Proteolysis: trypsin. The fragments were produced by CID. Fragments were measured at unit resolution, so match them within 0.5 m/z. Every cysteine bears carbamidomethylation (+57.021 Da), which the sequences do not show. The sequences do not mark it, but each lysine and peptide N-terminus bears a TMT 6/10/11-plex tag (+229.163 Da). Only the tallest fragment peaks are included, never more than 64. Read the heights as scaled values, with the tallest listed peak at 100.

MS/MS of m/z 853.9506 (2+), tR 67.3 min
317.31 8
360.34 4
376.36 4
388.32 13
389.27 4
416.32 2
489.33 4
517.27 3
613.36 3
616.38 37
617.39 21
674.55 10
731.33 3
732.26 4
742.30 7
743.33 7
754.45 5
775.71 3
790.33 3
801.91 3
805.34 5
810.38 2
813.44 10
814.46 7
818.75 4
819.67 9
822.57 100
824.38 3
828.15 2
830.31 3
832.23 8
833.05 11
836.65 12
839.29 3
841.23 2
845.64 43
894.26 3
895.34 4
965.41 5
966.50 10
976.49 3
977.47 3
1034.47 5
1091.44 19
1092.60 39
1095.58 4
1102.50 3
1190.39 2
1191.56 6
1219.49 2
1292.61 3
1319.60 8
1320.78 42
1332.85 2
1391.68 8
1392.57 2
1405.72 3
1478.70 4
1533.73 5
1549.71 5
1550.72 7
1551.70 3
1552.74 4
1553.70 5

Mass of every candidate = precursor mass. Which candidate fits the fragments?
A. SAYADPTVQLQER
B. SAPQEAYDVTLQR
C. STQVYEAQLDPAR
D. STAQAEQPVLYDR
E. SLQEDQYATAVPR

The answer is B.

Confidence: almost certain, 99%
Fragment matches:
317.31  b1
360.34  a2
388.32  b2
389.27  b2+i
416.32  y3
517.27  y4
613.36  b4
616.38  y5
731.33  y6
742.30  b5
813.44  b6
814.46  b6+i
965.41  y8
976.49  b7
1091.44  b8
1190.39  b9
1319.60  y11